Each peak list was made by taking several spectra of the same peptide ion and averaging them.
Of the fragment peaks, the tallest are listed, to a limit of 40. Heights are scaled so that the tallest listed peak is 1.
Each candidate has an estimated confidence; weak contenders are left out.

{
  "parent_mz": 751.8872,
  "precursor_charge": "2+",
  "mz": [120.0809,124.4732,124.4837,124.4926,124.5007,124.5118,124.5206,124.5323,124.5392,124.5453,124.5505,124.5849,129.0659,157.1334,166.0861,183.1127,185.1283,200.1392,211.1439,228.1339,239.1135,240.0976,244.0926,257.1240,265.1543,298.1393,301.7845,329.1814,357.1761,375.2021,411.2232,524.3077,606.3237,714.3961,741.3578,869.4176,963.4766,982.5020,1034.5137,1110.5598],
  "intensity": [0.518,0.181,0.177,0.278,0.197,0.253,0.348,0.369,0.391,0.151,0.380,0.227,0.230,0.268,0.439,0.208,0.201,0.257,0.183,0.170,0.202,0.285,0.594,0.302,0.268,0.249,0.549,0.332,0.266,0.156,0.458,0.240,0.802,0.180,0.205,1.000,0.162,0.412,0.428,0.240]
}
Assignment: IPAEIGC(+57.02)QLQQVF, probability 0.99
Elemental formula: C67H107N17O20S
Theoretical neutral mass: 1501.7599 Da
Intensity explained: 34%
Bond coverage: 9 of 12
Source protein: Enterobactin synthase component E (entE, P10378)
Residues: 320-332
Protein's organism: Escherichia coli
Residues whose order the peaks leave open: I1-P2, A3-E4, G6-C7
Peaks accounted for: 120.0809 imm F; 166.0861 y1; 211.1439 b2; 265.1543 y2; 298.1393 internal PAE; 375.2021 y3-H2O; 411.2232 b4; 524.3077 b5; 741.3578 b7; 869.4176 b8; 982.5020 b9; 1110.5598 b10

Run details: Organism of origin: Escherichia coli. Which fragmentation method? HCD.